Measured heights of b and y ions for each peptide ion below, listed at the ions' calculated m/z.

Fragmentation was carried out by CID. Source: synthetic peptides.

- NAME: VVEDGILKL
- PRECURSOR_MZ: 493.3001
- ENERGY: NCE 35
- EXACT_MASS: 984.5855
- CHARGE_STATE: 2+
#MZ, Abundance, label
199.14, 30, b2
260.20, 15, y2
328.19, 5, b3
373.28, 8, y3
394.23, 1, y7^2
427.75, 48, b8^2
443.21, 9, b4
486.36, 1, y4
543.39, 7, y5
613.32, 15, b6
658.41, 16, y6
726.40, 49, b7
787.46, 100, y7
854.50, 35, b8
886.52, 5, y8

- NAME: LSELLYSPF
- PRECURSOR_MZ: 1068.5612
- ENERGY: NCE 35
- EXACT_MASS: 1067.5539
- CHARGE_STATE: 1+
#MZ, Abundance, label
330.17, 5, b3
350.17, 2, y3
443.25, 7, b4
513.23, 5, y4
556.33, 16, b5
626.32, 7, y5
719.40, 46, b6
739.40, 5, y6
806.43, 100, b7
868.45, 2, y7
903.48, 9, b8

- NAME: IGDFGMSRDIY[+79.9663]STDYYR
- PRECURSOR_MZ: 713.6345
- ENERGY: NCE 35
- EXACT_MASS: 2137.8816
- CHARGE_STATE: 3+
#MZ, Abundance, label
286.14, 11, b3
338.18, 2, y2
359.16, 2, y5^2
432.71, 2, b8^2
433.21, 5, b4
490.23, 10, b5
501.25, 16, y3
524.19, 2, y7^2
546.76, 7, b10^2
580.74, 6, y8^2
616.27, 16, y4
621.27, 7, b6
638.25, 3, y9^2
668.28, 22, b11^2
759.82, 20, y11^2
762.32, 3, b13^2
804.35, 24, y6
819.83, 5, b14^2
825.34, 12, y12^2
853.85, 100, y13^2
864.40, 4, b8
901.36, 1, b15^2
927.38, 25, y14^2
979.43, 9, b9
982.89, 3, b16^2
984.90, 30, y15^2
1013.41, 60, y16^2
1047.38, 18, y7
1092.51, 2, b10
1160.47, 1, y8

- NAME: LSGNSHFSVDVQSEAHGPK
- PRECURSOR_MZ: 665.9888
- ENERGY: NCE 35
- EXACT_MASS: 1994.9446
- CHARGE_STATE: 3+
#MZ, Abundance, label
201.12, 2, b2
244.17, 2, y2
301.19, 12, y3
363.18, 6, y7^2
372.19, 2, b4
427.21, 9, y8^2
438.25, 10, y4
459.22, 7, b5
476.75, 20, y9^2
509.28, 19, y5
522.74, 29, b10^2
534.26, 13, y10^2
572.28, 14, b11^2
583.79, 4, y11^2
596.28, 6, b6
627.31, 18, y12^2
636.30, 6, b12^2
638.33, 22, y6
679.82, 2, b13^2
700.84, 23, y13^2
725.36, 100, y7
743.35, 5, b7
744.34, 4, b14^2
769.37, 32, y14^2
812.89, 32, y15^2
830.38, 4, b8
848.39, 19, b16^2
853.42, 40, y8
869.91, 12, y16^2
876.90, 15, b17^2
898.42, 86, y17^2
925.43, 4, b18^2
929.45, 13, b9
941.94, 57, y18^2
952.48, 7, y9
1044.47, 36, b10
1067.51, 6, y10
1143.54, 14, b11
1253.61, 2, y12
1271.60, 3, b12

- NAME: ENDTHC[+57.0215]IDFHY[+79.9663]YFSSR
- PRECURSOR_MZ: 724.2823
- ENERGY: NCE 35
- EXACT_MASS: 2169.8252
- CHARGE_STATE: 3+
#MZ, Abundance, label
244.09, 1, b2
262.15, 2, y2
299.12, 2, b5^2
349.18, 5, y3
359.12, 4, b3
496.25, 6, y4
520.21, 12, y7^2
593.74, 100, y8^2
597.23, 4, b5
635.25, 5, b10^2
651.25, 22, y9^2
659.31, 18, y5
707.79, 16, y10^2
756.77, 2, b11^2
757.26, 4, b6
787.81, 26, y11^2
838.30, 2, b12^2
856.34, 24, y12^2
870.34, 3, b7
902.34, 27, y6
906.86, 13, y13^2
911.83, 1, b13^2
955.35, 4, b14^2
964.38, 84, y14^2
985.37, 21, b8
1039.40, 1, y7
1132.44, 2, b9
1186.47, 1, y8
1301.50, 2, y9

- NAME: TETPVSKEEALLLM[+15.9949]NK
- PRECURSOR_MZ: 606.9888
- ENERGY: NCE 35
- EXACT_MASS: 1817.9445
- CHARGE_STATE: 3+
#MZ, Abundance, label
204.60, 2, y3^2
231.10, 11, b2
261.16, 5, y2
317.68, 4, y5^2
332.15, 9, b3
372.20, 2, b7^2
374.23, 6, y6^2
408.19, 22, y3
409.74, 3, y7^2
429.20, 1, b4
436.72, 4, b8^2
474.27, 6, y8^2
501.24, 6, b9^2
521.28, 67, y4
528.27, 12, b5
536.76, 17, b10^2
538.79, 7, y9^2
593.30, 62, b11^2
615.30, 4, b6
634.36, 39, y5
646.35, 8, y11^2
649.85, 66, b12^2
695.88, 5, y12^2
706.39, 31, b13^2
743.39, 9, b7
744.41, 79, y13^2
747.44, 13, y6
779.91, 21, b14^2
794.93, 100, y14^2
818.48, 6, y7
836.93, 11, b15^2
859.46, 4, y15^2
872.44, 2, b8
947.52, 1, y8
1001.48, 7, b9
1072.52, 6, b10
1185.60, 4, b11